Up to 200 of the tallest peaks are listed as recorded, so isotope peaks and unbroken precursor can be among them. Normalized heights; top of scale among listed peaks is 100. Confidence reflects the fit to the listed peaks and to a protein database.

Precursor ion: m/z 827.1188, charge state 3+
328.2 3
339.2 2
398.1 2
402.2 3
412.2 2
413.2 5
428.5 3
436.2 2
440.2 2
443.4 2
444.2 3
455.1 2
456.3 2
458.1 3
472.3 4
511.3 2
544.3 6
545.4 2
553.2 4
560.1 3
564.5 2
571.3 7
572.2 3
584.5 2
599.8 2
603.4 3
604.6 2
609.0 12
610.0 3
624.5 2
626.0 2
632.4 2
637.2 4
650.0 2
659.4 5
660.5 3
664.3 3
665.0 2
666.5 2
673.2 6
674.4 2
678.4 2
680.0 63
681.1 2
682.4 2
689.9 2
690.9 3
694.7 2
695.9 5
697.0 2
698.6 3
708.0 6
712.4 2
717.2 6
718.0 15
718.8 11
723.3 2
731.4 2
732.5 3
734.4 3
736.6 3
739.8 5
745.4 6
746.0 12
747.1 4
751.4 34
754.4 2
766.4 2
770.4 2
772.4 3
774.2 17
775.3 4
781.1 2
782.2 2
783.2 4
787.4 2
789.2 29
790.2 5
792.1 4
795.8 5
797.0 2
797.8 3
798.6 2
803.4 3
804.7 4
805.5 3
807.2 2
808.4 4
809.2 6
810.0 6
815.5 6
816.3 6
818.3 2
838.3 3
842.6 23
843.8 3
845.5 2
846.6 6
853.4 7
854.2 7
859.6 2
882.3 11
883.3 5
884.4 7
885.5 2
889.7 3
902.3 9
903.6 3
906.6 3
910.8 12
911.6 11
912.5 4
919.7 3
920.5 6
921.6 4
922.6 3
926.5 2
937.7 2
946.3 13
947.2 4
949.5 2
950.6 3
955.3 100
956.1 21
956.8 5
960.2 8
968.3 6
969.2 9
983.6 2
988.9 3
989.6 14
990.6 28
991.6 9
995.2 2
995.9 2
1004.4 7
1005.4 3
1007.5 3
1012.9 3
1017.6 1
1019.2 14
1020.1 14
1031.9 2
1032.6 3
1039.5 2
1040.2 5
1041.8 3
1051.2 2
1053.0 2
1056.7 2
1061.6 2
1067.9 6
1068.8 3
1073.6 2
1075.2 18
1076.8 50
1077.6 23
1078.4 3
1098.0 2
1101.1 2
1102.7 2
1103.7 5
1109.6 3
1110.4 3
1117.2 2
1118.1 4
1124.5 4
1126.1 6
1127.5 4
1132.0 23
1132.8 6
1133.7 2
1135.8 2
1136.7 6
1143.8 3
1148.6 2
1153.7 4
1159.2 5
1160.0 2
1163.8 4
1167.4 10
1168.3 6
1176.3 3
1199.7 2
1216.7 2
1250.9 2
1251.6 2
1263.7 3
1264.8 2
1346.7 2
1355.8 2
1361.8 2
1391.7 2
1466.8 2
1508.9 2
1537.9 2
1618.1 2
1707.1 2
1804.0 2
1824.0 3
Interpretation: DLVDGAPKPLKENISKDDAAALAK
ID confidence: very high
Not ruled out: none found
Elemental formula: C108H183N29O37
Share of listed intensity explained: 47%
Cleavages seen: 16 of 23
From protein: Large ribosomal subunit protein bL12 (rplL, A0A7W7ZAJ9)
Stretches of unproven order: D1-L2, P7-K8, P9-E12, N13-I14
Marked peaks: {"402.2": "y(4)", "544.3": "y(6)", "545.4": "y(6)+i", "571.3": "b(6)", "572.2": "b(6)+i", "609.0": "y(12)(2+)", "659.4": "y(7)", "660.5": "y(7)+i", "680.0": "y(20)(3+)", "718.0": "y(21)(3+)", "746.0": "b(14)(2+)", "751.4": "y(22)(3+)", "774.2": "y(8)", "775.3": "y(8)+i", "789.2": "b(15)(2+) or y(23)(3+)", "842.6": "y(16)(2+)", "902.3": "y(9)", "910.8": "b(17)(2+)", "946.3": "y(18)-H2O(2+) or y(18)-NH3(2+)", "955.3": "y(18)(2+)", "989.6": "y(10)", "990.6": "y(19)(2+)", "1019.2": "y(20)(2+)", "1075.2": "b(21)(2+)", "1076.8": "y(21)(2+)", "1132.0": "b(22)(2+)", "1167.4": "b(23)(2+)", "1263.7": "b(12)", "1264.8": "b(12)+i"}

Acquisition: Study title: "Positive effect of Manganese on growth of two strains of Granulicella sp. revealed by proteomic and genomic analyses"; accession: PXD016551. Species sampled: Granulicella sp. Recorded for this sample: strain: 5B5; genome: CP046444; material: cells (cytosolic protein extract); time: day 4 of growth; medium: PSYL5 medium. The digest was prepared with trypsin. Fragmentation by CID; spectra measured on LTQ Orbitrap Velos. MS2 resolution: low (0.5 m/z tolerance).